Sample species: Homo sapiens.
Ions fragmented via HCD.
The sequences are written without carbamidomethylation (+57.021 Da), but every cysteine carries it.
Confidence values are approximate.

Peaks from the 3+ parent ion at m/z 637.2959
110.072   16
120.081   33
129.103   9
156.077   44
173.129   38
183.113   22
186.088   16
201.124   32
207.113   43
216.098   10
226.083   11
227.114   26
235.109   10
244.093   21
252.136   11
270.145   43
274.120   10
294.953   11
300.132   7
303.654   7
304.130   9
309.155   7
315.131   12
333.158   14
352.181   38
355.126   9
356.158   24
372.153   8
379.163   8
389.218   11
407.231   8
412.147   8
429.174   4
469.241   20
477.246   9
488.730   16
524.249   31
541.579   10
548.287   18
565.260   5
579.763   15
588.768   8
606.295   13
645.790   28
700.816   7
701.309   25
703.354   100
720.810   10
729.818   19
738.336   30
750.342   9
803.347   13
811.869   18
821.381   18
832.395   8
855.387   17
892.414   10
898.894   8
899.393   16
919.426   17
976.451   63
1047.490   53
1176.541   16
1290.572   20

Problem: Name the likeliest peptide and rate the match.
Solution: ISSFGQNEAGSEPHIEAH
Certainty: very high, 99%
Runners-up: -

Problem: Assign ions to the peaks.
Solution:
156.077	y1
227.114	y2
356.158	y3
469.241	y4
606.295	y5
303.654	y5++
703.354	y6
352.181	y6++
832.395	y7
919.426	y8
976.451	y9
488.730	y9++
1047.490	y10
524.249	y10++
1176.541	y11
588.768	y11++
1290.572	y12
645.790	y12++
738.336	y14++
811.869	y15++
541.579	y15+++
855.387	y16++
898.894	y17++
201.124	b2
579.763	y11-H2O++
700.816	y13-H2O++
701.309	y13-NH3++
729.818	y14-NH3++
803.347	y15-NH3++
183.113	b2-H2O
270.145	b3-H2O
173.129	a2
186.088	GQ internal
207.113	SF-CO internal
216.098	AGS internal
226.083	NE-H2O internal
235.109	SF internal
244.093	NE internal
300.132	GQN internal
315.131	NEA internal
333.158	FGQ internal
372.153	QNE internal
379.163	SSFG internal
429.174	GQNE internal
477.246	EPHI internal
548.287	PHIEA internal
110.072	imm H
120.081	imm F
899.393	y17++ M+1